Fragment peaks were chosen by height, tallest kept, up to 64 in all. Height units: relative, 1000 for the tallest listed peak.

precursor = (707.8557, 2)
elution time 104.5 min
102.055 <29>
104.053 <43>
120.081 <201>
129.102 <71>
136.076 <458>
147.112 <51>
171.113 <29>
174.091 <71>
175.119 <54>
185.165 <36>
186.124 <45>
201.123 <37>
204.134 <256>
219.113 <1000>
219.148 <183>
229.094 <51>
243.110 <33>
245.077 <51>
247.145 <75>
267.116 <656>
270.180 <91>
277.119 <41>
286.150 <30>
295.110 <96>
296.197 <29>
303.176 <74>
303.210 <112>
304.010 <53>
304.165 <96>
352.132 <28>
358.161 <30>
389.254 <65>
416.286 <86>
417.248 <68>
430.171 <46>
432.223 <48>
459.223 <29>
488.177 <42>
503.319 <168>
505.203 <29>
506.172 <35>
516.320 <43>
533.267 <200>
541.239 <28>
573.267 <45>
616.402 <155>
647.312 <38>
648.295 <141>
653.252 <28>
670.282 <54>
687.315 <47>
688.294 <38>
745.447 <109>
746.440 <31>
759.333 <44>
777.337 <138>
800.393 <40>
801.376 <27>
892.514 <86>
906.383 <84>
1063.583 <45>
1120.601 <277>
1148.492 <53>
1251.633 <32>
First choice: YMGGNFELSLVGK, confident
Calculated monoisotopic mass: 1413.6962 Da; Precursor mass error: +0.4 ppm; Protein match: Type VI secretion protein, EvpB/VC_A0108 family (evpB, A0AAI8MPS7); Precursor neutral mass: 1413.697 Da; Stretches of unproven order: G4-N5, L10-V11
Labelled peaks: 147.112 (y1); 204.134 (y2); 416.286 (y4); 503.319 (y5); 616.402 (y6); 745.447 (y7); 892.514 (y8); 1063.583 (y10); 1120.601 (y11); 1251.633 (y12); 295.110 (b2); 352.132 (b3); 129.102 (y1-H2O); 186.124 (y2-H2O); 506.172 (b5-NH3); 267.116 (a2); 201.123 (int. LS); 229.094 (int. GGN); 270.180 (int. LVG); 277.119 (int. FE); 102.055 (Imm-E); 104.053 (Imm-M); 120.081 (Imm-F); 136.076 (Imm-Y)
Likely also present: FVGLVIDEVNQEENTEQR (3+), giving 175.119 (y1); 247.145 (b2); 303.176 (y2); 304.165 (b3); 417.248 (b4); 432.223 (y3); 516.320 (b5); 533.267 (y4); 647.312 (y5)

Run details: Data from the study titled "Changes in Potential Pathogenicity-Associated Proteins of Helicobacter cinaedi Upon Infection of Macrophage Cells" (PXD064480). Sample source (organism): Helicobacter cinaedi CCUG 18818 = ATCC BAA-847. Sample conditions: strain: ATCC BAA-847. The proteins were cleaved with trypsin. Measurements were performed with Q Exactive HF as the instrument.